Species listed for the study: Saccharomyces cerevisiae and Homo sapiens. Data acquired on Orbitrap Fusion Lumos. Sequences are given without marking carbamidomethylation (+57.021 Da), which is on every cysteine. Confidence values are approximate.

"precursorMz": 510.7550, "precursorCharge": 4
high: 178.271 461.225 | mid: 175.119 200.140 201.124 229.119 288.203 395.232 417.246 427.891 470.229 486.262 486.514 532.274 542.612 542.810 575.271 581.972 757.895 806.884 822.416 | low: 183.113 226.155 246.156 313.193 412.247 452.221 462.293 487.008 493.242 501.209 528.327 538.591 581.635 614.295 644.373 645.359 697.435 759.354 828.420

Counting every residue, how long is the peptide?
17 amino acid residues.

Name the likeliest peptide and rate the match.
AKVETDDVKKNS[+79.9663]LDELR
Reliability: confident, 99%

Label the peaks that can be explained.
175.12 -> y(1), 183.11 -> b(2)-NH3, 200.14 -> b(2), 288.20 -> y(2), 417.25 -> y(3), 427.89 -> y(10)³⁺, 486.26 -> precursor-H3PO4⁴⁺, 486.51 -> precursor-H3PO4⁴⁺ iso1, 532.27 -> y(4), 542.81 -> y(9)-H3PO4²⁺, 614.30 -> y(15)³⁺, 645.36 -> y(5), 757.90 -> y(13)-H3PO4²⁺, 759.35 -> b(7), 806.88 -> y(13)²⁺, 822.42 -> y(14)-H3PO4²⁺, 828.42 -> y(7)-H3PO4

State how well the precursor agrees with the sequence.
The m/z calculates to 510.7557, so the error is -1.3 ppm.

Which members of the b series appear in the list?
b2 and b7.

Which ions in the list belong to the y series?
y1, y2, y3, y4, y5, y10, y13 and y15.